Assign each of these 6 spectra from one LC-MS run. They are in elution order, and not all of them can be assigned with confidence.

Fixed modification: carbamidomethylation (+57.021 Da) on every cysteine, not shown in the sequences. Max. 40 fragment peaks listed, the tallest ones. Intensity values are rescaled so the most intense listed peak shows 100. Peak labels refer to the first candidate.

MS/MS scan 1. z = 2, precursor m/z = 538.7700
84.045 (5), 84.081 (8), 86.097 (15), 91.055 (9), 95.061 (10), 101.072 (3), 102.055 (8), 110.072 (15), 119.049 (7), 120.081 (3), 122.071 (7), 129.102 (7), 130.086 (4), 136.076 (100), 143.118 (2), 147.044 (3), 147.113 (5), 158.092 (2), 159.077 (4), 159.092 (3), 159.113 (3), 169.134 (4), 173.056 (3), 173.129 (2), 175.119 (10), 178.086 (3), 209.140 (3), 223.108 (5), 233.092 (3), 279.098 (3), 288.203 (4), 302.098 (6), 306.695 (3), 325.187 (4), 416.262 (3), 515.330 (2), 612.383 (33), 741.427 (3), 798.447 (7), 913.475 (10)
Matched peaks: immonium E-H2O 84.045, immonium L/I 86.097, immonium Q 101.072, immonium E 102.055, immonium Y 136.076, y1-NH3 158.092, internal N[Deamidated]G 173.056, y1 175.119, b2 279.098, y2 288.203, internal N[Deamidated]GE 302.098, y5^2 306.695, internal PVQ 325.187, y3 416.262, y4 515.330, y5 612.383, y6 741.427, y7 798.447, y8 913.475
ID: YN[Deamidated]GEPVQIR
Confidence: very high, 99%
Chemical formula: C47H73N13O16
Precursor mass error: -4.1 ppm
Bonds covered: 8 of 8

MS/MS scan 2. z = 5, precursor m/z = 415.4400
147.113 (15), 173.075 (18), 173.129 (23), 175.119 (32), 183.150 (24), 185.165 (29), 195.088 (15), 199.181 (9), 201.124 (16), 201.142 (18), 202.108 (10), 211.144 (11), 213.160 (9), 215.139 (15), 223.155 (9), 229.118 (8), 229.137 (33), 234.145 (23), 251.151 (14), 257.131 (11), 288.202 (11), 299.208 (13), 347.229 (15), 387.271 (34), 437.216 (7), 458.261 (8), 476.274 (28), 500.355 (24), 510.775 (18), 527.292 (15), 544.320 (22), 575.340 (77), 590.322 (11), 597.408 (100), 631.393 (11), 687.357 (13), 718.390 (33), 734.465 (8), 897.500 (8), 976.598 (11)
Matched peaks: y1 175.119, a2 185.165, b2 213.160, y5^2 299.208, y3 387.271, internal GHIE 437.216, y4 500.355, y14^3 544.320, y5 597.408, y6 734.465, y8 976.598
ID: VINDPIHGHIELHPLLVR selected as M+1
Confidence: low, 50%
Other possibilities: VIN[Deamidated]DPIHGHIELHPLLVR (low, 40%)

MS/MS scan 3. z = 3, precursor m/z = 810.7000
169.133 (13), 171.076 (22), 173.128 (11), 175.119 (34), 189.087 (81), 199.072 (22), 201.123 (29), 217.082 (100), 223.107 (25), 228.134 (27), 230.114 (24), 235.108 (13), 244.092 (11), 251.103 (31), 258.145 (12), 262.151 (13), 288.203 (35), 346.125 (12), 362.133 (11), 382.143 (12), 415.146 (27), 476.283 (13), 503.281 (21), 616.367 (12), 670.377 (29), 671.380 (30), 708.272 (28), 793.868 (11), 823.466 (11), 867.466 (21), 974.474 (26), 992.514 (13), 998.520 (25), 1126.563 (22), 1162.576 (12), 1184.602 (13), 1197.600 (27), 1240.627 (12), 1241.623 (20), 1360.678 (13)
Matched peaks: a2 189.087, b2-H2O 199.072, b2 217.082, internal SY-CO 223.107, internal VQ 228.134, internal YA 235.108, internal QD 244.092, internal SY 251.103, y2-H2O 258.145, b3 346.125, internal SYM 382.143, b4-H2O 415.146, y4 503.281, y5 616.367, y13-NH3^2 793.868, y7 867.466, y8 998.520, y9 1126.563, y10 1197.600, y11 1360.678
ID: SEESYMVQDYAQMNHIQVEK selected as M+1
Confidence: high, 90%
Chemical formula: C103H157N27O37S2
Bonds covered: 9 of 19

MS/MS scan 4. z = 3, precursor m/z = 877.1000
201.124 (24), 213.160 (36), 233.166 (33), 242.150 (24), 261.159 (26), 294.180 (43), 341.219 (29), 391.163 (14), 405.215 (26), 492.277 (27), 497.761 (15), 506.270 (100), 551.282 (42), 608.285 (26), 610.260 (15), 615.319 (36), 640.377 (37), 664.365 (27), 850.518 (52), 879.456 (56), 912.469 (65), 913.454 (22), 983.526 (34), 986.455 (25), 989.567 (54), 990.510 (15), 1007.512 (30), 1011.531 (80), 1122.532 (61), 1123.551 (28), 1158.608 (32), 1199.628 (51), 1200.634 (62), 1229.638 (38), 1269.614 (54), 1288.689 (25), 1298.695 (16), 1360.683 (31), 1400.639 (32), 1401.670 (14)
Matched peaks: internal QI 242.150, y2 294.180, internal FDQ 391.163, y3-H2O 405.215, b9-NH3^2 497.761, b9^2 506.270, y4 551.282, b11^2 615.319, y5 664.365, y7 879.456, b8 912.469, y8 1007.512, b9 1011.531, y9 1122.532, b10 1158.608, b11 1229.638, y10 1269.614, b12 1360.683, y11 1400.639
ID: R[Deamidated]PQRATSNVFAMFDQSQIQEFK
Confidence: low, 50%
Other possibilities: RPQR[Deamidated]ATSNVFAMFDQSQIQEFK (low, 45%)

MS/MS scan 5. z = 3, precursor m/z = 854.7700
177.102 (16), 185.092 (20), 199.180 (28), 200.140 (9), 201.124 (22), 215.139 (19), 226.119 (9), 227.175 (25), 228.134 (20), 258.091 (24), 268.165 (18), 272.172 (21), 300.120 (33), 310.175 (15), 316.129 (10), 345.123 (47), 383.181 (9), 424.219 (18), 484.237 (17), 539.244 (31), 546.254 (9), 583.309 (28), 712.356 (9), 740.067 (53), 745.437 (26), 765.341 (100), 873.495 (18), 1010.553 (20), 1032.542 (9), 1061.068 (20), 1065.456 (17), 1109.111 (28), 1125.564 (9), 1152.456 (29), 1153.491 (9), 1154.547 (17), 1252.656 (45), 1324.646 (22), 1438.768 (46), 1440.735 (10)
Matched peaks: b2 258.091, internal GLP 268.165, y2 272.172, b3 345.123, y21^3 740.067, y7 745.437, b7-H2O 765.341, y8 873.495, y9 1010.553, y20^2 1061.068, y12 1252.656, y14 1438.768
ID: CPSPPMIN[Deamidated]LISVGGQHQGVFGLPR
Confidence: moderate, 80%
Other possibilities: CPSPPMINLISVGGQHQGVFGLPR selected as M+1 (very low, 5%)

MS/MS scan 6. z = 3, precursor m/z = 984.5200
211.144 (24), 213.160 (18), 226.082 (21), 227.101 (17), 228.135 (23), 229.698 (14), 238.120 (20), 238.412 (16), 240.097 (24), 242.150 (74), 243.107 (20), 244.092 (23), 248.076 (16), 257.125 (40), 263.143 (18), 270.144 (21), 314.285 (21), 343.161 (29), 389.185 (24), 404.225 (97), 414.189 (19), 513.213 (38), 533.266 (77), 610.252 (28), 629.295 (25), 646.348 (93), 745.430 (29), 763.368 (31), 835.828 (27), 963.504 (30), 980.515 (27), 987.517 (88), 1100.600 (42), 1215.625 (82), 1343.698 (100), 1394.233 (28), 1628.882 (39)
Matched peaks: internal VL 213.160, internal VQ 228.135, internal LQ 242.150, internal NQ 243.107, internal QD 244.092, internal QQ 257.125, internal VQD 343.161, y3 404.225, y4 533.266, y5 646.348, y8 987.517, y9 1100.600, y10 1215.625, y11 1343.698
ID: VVLQAANADIQQAWVQDINQVLETQR selected as M+1
Confidence: high, 90%
Chemical formula: C128H208N38O42
Bonds covered: 7 of 25

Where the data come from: The sample derives from Homo sapiens. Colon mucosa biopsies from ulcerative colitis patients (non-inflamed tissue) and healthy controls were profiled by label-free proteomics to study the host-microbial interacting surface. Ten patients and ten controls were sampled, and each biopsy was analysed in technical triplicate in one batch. Sample details: material: colon mucosa biopsy (sigmoid); clinical group: healthy control; method: nanoLC C18, Q Exactive Plus, positive DDA, label-free. The protein sample was treated with trypsin for digestion. For these spectra the fragmentation method was HCD.